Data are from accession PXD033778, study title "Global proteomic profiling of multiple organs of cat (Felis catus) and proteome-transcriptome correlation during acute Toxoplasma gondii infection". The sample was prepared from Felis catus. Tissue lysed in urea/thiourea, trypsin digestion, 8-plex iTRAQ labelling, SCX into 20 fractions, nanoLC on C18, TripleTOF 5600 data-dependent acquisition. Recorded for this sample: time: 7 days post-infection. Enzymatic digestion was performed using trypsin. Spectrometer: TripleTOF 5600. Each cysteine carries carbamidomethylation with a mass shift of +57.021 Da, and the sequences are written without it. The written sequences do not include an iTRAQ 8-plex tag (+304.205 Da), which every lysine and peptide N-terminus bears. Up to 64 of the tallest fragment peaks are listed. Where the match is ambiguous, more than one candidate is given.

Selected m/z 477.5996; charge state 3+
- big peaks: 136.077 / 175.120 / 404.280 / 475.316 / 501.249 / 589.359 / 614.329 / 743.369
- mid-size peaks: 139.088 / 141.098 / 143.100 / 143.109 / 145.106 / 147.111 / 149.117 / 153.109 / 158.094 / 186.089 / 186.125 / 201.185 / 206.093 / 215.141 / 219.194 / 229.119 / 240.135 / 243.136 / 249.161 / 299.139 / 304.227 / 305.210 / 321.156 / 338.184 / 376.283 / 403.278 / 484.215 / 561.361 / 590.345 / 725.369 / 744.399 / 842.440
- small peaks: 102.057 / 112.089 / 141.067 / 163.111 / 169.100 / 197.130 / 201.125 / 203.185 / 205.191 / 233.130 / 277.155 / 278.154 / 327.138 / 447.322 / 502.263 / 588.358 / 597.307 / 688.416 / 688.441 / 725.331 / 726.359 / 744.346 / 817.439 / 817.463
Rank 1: VANVELYYR (prob. 0.99)
Formula: C59[13C]7H103N16[15N]O18 | Monoisotopic mass: 1429.7872 Da | Share of listed intensity explained: 72% | Bonds covered: 8 of 8 | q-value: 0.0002 | Protein match: Clathrin heavy chain (CLTC, A0ABI7Z5T9) | Residues: 1398-1406 | Protein's organism: Felis catus | Order taken from the database: none
Ion assignments:
136.077 Y immonium
158.094 y_1-NH3
175.120 y_1
201.125 internal-VE-CO
229.119 internal-VE
249.161 internal-LY-CO
277.155 internal-LY
305.210 tag ion
321.156 y_2-NH3
338.184 y_2
376.283 a_1
404.280 b_1
447.322 a_2
475.316 b_2
484.215 y_3-NH3
501.249 y_3
561.361 a_3
589.359 b_3
597.307 y_4-NH3
614.329 y_4
688.441 b_4
725.369 y_5-H2O
743.369 y_5
817.463 b_5
842.440 y_6